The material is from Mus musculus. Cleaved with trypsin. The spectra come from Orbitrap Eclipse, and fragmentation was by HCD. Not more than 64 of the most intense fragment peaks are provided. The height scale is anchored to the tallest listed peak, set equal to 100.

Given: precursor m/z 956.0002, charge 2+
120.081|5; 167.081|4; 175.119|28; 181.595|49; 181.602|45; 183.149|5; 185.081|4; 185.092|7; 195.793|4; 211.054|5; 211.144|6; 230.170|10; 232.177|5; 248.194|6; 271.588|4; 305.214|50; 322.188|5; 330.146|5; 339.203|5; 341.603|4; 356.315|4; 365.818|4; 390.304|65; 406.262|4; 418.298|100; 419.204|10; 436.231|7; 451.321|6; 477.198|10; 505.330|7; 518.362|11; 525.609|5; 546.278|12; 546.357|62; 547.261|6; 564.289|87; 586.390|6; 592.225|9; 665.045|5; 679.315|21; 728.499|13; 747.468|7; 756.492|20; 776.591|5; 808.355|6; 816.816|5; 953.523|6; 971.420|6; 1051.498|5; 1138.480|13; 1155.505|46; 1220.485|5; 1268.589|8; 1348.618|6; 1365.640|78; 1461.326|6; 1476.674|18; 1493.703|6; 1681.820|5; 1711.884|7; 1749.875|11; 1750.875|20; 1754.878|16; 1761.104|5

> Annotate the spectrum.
[(175.119, "y1"), (322.188, "y2"), (436.231, "y3"), (564.289, "y4"), (679.315, "y5"), (808.355, "y6"), (971.420, "y7"), (1155.505, "y9"), (1268.589, "y10"), (1365.640, "y11"), (1493.703, "y12"), (418.298, "b1"), (546.357, "b2"), (756.492, "b4"), (419.204, "y3-NH3"), (546.278, "y4-H2O"), (547.261, "y4-NH3"), (1138.480, "y9-NH3"), (1348.618, "y11-NH3"), (1476.674, "y12-NH3"), (390.304, "a1"), (518.362, "a2"), (728.499, "a4"), (167.081, "int PS-H2O"), (183.149, "int PL-CO"), (185.092, "int PS"), (211.144, "int PL"), (339.203, "int QPL"), (477.198, "int PSYE"), (592.225, "int PSYED"), (120.081, "immonium F"), (305.214, "cleaved tag")]

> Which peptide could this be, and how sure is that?
(tmtpro)-IQPLPSYEDQNFR, 99%

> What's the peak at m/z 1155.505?
The ion at m/z 1155.505 is y9, corresponding to the last 9 residues (PSYEDQNFR), charge 1+.

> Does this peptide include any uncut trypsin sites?
Count: 0.

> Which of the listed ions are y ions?
y1, y2, y3, y4, y5, y6, y7, y9, y10, y11 and y12.